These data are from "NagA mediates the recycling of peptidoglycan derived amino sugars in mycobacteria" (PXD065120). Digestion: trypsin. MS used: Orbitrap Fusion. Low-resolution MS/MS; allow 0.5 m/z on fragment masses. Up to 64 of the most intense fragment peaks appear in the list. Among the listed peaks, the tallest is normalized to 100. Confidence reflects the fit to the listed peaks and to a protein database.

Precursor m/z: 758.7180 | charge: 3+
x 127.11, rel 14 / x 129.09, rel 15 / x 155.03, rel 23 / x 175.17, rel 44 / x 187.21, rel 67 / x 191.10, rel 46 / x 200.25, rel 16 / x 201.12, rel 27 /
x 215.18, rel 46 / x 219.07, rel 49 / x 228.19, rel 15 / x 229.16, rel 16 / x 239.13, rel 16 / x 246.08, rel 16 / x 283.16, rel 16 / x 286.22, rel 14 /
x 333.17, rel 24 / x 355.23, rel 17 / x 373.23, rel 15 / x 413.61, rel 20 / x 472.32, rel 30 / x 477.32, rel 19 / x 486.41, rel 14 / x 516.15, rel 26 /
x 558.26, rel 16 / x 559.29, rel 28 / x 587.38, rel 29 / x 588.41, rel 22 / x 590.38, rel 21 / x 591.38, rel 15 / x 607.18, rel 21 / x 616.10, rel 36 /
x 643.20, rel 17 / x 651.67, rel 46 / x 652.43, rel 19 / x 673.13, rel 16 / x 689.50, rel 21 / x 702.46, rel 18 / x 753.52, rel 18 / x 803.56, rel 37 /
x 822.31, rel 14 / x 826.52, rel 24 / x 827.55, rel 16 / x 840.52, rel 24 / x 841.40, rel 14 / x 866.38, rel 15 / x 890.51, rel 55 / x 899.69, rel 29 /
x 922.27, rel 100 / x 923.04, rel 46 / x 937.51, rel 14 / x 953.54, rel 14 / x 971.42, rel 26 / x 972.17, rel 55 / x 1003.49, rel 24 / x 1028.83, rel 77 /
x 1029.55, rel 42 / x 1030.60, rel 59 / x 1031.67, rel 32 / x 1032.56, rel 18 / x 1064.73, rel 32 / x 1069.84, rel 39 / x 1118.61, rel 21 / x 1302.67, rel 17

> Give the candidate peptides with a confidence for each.
M[+15.9949]ANVSLRPAAEDLSTDDLIAR (confidence 99%)

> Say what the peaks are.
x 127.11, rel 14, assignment n/a / x 129.09, rel 15, assignment n/a / x 155.03, rel 23, assignment n/a / x 175.17, rel 44, assignment y1 / x 187.21, rel 67, assignment n/a / x 191.10, rel 46, assignment a2 / x 200.25, rel 16, assignment n/a / x 201.12, rel 27, assignment b2-18 /
x 215.18, rel 46, assignment n/a / x 219.07, rel 49, assignment b2 / x 228.19, rel 15, assignment y2-18 / x 229.16, rel 16, assignment y2-17 / x 239.13, rel 16, assignment n/a / x 246.08, rel 16, assignment y2 / x 283.16, rel 16, assignment n/a / x 286.22, rel 14, assignment n/a /
x 333.17, rel 24, assignment b3 / x 355.23, rel 17, assignment n/a / x 373.23, rel 15, assignment n/a / x 413.61, rel 20, assignment n/a / x 472.32, rel 30, assignment y4 / x 477.32, rel 19, assignment n/a / x 486.41, rel 14, assignment n/a / x 516.15, rel 26, assignment n/a /
x 558.26, rel 16, assignment n/a / x 559.29, rel 28, assignment n/a / x 587.38, rel 29, assignment y5 / x 588.41, rel 22, assignment n/a / x 590.38, rel 21, assignment n/a / x 591.38, rel 15, assignment n/a / x 607.18, rel 21, assignment n/a / x 616.10, rel 36, assignment n/a /
x 643.20, rel 17, assignment n/a / x 651.67, rel 46, assignment n/a / x 652.43, rel 19, assignment n/a / x 673.13, rel 16, assignment n/a / x 689.50, rel 21, assignment n/a / x 702.46, rel 18, assignment y6 / x 753.52, rel 18, assignment n/a / x 803.56, rel 37, assignment y7 /
x 822.31, rel 14, assignment y15^2 / x 826.52, rel 24, assignment n/a / x 827.55, rel 16, assignment n/a / x 840.52, rel 24, assignment n/a / x 841.40, rel 14, assignment n/a / x 866.38, rel 15, assignment n/a / x 890.51, rel 55, assignment y8 / x 899.69, rel 29, assignment n/a /
x 922.27, rel 100, assignment y17^2 / x 923.04, rel 46, assignment n/a / x 937.51, rel 14, assignment n/a / x 953.54, rel 14, assignment n/a / x 971.42, rel 26, assignment y18^2 / x 972.17, rel 55, assignment n/a / x 1003.49, rel 24, assignment y9 / x 1028.83, rel 77, assignment y19^2 /
x 1029.55, rel 42, assignment n/a / x 1030.60, rel 59, assignment n/a / x 1031.67, rel 32, assignment n/a / x 1032.56, rel 18, assignment n/a / x 1064.73, rel 32, assignment n/a / x 1069.84, rel 39, assignment n/a / x 1118.61, rel 21, assignment y10 / x 1302.67, rel 17, assignment n/a